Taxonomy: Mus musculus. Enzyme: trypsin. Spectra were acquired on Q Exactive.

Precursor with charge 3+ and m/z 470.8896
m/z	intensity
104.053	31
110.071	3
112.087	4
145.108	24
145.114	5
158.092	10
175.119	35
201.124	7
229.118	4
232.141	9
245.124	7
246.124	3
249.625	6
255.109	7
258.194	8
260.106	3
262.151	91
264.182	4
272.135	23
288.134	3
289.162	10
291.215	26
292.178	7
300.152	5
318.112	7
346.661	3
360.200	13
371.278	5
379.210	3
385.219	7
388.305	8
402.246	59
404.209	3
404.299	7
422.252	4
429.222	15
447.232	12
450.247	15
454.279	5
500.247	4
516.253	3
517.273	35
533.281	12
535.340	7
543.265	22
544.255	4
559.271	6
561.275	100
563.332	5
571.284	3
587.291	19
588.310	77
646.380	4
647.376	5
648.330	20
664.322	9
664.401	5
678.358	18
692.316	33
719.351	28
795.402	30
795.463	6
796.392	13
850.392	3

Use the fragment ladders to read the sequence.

Converting the precursor at m/z 470.8896 (3+) to neutral mass gives 1409.647 Da.

The y-ion series, read from the C-terminus, with a start of 19.018 (water plus a proton):
y1 175.119: +156.101 = R
y2 289.162: +114.043 = N
y3 402.246: +113.084 = L/I
y4 517.273: +115.027 = D
y5 588.310: +71.037 = A
y6 719.351: +131.041 = M
y7 850.392: +131.041 = M
How far from the last y ion to MH+? 560.26 = an open gap

b ladder from the N-terminus, baseline proton = 1.007:
b1 232.141: +231.134 = S with the terminal +144.10
b2 360.200: +128.059 = Q
b3 447.232: +87.032 = S
b4 561.275: +114.043 = N
b5 692.316: +131.041 = M

Answer: the peptide is [+144.1021]-SQSNMMADINR, with calculated mass 1409.651 Da. Telling L from I takes more than these masses.

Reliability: 99%
Interpreted peaks: 175.119 = y1, 289.162 = y2, 402.246 = y3, 517.273 = y4, 588.310 = y5, 719.351 = y6, 850.392 = y7, 232.141 = b1, 360.200 = b2, 447.232 = b3, 561.275 = b4, 692.316 = b5, 158.092 = y1-NH3, 272.135 = y2-NH3, 385.219 = y3-NH3, 500.247 = y4-NH3, 571.284 = y5-NH3, 429.222 = b3-H2O, 543.265 = b4-H2O, 533.281 = a4, 664.322 = a5, 201.124 = int(DI-CO), 229.118 = int(DI), 318.112 = int(MAD), 104.053 = M immonium, 112.087 = R-NH3 immonium, 145.108 = intact tag